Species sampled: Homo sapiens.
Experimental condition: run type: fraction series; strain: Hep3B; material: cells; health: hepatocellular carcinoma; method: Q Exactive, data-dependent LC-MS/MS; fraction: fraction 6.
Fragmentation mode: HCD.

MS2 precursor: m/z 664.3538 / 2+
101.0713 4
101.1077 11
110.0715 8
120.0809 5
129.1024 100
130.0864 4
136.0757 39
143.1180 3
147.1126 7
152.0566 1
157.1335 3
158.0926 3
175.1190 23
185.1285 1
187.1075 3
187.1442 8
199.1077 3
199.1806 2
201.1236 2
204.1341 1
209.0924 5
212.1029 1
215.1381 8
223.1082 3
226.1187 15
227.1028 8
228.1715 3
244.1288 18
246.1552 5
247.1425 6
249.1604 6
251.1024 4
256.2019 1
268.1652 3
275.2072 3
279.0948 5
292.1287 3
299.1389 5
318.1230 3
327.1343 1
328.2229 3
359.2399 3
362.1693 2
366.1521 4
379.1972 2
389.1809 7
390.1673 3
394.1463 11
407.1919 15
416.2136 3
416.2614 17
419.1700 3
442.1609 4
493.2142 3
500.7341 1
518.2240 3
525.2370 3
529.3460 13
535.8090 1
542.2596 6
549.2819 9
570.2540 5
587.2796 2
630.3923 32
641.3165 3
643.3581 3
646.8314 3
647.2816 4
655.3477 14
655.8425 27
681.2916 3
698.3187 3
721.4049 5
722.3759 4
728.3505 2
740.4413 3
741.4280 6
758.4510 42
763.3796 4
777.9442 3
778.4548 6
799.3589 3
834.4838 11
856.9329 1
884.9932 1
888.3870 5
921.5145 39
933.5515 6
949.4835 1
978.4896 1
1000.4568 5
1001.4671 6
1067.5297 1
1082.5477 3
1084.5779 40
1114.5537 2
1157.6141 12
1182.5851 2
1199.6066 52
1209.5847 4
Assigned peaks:
101.0713: immonium Q
101.1077: a1
136.0757: immonium Y
157.1335: internal LA-28
158.0926: y1-17
175.1190: y1
185.1285: internal LA
187.1442: internal TL-28
215.1381: internal TL
226.1187: b2-18
227.1028: b2-17
244.1288: b2
246.1552: y2
251.1024: internal DY-28
279.0948: internal DY
292.1287: internal YQ
299.1389: internal YY-28
327.1343: internal YY
359.2399: y3
379.1972: a3
389.1809: b3-18
390.1673: b3-17
407.1919: b3
416.2614: y4
442.1609: internal DYY
529.3460: y5
542.2596: a4
570.2540: b4
630.3923: y6
655.3477: precursor-18(2+)
655.8425: precursor-17(2+)
681.2916: b5-17
698.3187: b5
740.4413: y7-18
741.4280: y7-17
758.4510: y7
799.3589: b6
921.5145: y8
1082.5477: b9
1084.5779: y9
1182.5851: y10-17
1199.6066: y10
Candidate: KDYYQTLGLAR - 99%
Elemental formula: C60H94N16O18
Calculated monoisotopic mass: 1326.6932 Da
Mass error: -0.1 ppm
Matched intensity: 62%
Bond coverage: 10 of 10
Protein's organism: Homo sapiens
Neutral mass: 1326.693 Da
Residues the ladder does not order: none